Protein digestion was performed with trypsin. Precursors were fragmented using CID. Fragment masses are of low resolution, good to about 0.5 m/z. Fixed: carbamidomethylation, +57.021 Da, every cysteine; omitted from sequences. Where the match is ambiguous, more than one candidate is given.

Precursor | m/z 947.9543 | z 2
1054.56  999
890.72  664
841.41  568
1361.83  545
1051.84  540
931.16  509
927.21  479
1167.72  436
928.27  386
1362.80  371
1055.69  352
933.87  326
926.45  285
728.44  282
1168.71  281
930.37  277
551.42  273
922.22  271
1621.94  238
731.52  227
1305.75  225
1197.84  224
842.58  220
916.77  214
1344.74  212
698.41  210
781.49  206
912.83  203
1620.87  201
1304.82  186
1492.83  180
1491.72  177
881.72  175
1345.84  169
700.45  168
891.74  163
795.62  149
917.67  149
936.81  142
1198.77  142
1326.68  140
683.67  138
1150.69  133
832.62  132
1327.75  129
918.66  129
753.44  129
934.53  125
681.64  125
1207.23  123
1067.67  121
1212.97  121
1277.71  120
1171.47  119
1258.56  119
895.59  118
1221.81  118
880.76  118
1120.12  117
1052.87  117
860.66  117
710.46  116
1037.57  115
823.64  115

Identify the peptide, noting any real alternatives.
DSMTVGHIINEFFEQK [0.99]

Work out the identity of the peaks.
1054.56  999 y8
890.72  664 y15++
841.41  568 b8
1361.83  545 y11
1051.84  540 none
931.16  509 none
927.21  479 none
1167.72  436 y9
928.27  386 none
1362.80  371 y11 13C
1055.69  352 y8 13C
933.87  326 none
926.45  285 none
728.44  282 b7
1168.71  281 y9 13C
930.37  277 none
551.42  273 y4
922.22  271 none
1621.94  238 b14 13C
731.52  227 none
1305.75  225 none
1197.84  224 none
842.58  220 b8 13C
916.77  214 none
1344.74  212 b12
698.41  210 y5
781.49  206 y13++
912.83  203 none
1620.87  201 b14
1304.82  186 y10
1492.83  180 b13 13C
1491.72  177 b13
881.72  175 none
1345.84  169 b12 13C
700.45  168 a7
891.74  163 none
795.62  149 none
917.67  149 none
936.81  142 none
1198.77  142 none
1326.68  140 b12-H2O
683.67  138 none
1150.69  133 y9-NH3
832.62  132 none
1327.75  129 none
918.66  129 none
753.44  129 none
934.53  125 none
681.64  125 y11++
1207.23  123 none
1067.67  121 none
1212.97  121 none
1277.71  120 none
1171.47  119 none
1258.56  119 none
895.59  118 none
1221.81  118 none
880.76  118 none
1120.12  117 none
1052.87  117 none
860.66  117 none
710.46  116 b7-H2O
1037.57  115 y8-NH3
823.64  115 none

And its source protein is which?
Lysine--tRNA ligase (lysS, P37477), residues 359 to 374.

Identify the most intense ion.
The peak at m/z 1054.56 is assigned to y8, which represents the last 8 residues (INEFFEQK), charge 1+.

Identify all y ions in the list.
y4, y5, y8, y9, y10, y11, y13 and y15.

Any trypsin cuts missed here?
The peptide contains none.